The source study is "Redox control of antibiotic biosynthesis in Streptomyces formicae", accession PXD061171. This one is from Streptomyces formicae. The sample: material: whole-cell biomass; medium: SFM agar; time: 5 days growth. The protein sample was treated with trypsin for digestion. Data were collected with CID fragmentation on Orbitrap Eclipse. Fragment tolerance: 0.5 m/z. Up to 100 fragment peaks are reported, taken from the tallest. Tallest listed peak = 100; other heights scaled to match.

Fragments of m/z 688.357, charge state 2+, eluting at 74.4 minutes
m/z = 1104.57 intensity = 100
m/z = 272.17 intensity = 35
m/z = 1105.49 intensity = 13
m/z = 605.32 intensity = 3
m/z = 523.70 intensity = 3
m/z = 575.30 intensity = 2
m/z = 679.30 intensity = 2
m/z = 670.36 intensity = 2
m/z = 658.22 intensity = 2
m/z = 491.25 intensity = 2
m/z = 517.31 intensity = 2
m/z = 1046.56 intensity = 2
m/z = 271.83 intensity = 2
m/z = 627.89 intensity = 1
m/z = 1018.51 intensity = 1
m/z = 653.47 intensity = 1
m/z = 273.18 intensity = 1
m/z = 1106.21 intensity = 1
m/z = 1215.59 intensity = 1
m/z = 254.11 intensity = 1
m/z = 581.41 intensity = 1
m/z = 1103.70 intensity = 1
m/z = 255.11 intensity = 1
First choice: [+304.2071]-WNPWTDPR [90%]
PTMs: a TMTpro tag on the N-terminus
Theoretical neutral mass: 1374.7005 Da
Cleavages seen: 3 of 7
Peak identities:
254.11: y_2-H2O
272.17: y_2
491.25: b_1
605.32: b_2
679.30: p-H2O²⁺
1104.57: b_6
1105.49: b_6 13C